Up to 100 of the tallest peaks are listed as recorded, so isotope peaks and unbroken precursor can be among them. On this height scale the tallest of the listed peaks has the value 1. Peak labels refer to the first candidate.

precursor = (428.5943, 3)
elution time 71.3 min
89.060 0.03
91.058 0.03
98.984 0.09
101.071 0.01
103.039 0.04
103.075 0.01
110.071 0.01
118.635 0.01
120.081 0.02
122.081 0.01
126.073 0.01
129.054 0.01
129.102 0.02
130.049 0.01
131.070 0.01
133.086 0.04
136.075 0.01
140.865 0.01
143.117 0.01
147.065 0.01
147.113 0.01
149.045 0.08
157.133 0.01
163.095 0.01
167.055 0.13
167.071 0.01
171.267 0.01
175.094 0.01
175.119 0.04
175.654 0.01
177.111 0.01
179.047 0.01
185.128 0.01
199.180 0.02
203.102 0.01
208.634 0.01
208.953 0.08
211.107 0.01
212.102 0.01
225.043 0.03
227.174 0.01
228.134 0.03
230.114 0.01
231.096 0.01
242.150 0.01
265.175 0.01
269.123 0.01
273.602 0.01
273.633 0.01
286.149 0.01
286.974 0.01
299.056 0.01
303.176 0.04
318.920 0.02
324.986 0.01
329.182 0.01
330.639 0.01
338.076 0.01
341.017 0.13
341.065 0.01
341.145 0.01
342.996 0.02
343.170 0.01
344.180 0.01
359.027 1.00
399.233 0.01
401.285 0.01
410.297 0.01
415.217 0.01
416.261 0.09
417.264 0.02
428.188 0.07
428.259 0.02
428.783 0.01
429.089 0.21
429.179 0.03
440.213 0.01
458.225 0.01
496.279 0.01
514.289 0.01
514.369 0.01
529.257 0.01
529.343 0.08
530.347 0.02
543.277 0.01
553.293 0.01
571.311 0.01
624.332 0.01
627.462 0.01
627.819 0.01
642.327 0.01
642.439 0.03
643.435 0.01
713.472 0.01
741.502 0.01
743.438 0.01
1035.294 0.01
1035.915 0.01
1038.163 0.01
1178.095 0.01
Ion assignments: y1 = 175.12; y2 = 303.18; y3 = 416.26; y3++ = 208.63; y4 = 529.34; y4++ = 265.18; y6 = 713.47; b2 = 228.13; b3 = 329.18; b4 = 458.23; b5 = 571.31; y2-NH3 = 286.15; y3-NH3 = 399.23; b2-NH3 = 211.11; b4-H2O = 440.21; b5-H2O = 553.29; b6-H2O = 624.33; imm. Q = 101.07; y3 iso1 = 417.26; y4 iso1 = 530.35
Top hit: VQTEIALLLQR
How sure: confident, 99%
Alternatives: nothing close
Modified residues: none
Elemental formula: C57H102N16O17
Theoretical neutral mass: 1282.7609 Da
Share of listed intensity explained: 14%
Backbone bonds with an ion: 8 of 10
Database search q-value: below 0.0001
Organism: Homo sapiens
Measured neutral mass: 1282.761 Da
Residues the ladder does not order: V1-Q2, A6-L7

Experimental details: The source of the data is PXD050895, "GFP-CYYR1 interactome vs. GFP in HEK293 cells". Biological source: Homo sapiens. Recorded for this sample: strain: HEK293; material: cell lysate; extract: GFP-Trap affinity pull-down. The protease here was trypsin. Measured on Q Exactive HF-X (HCD).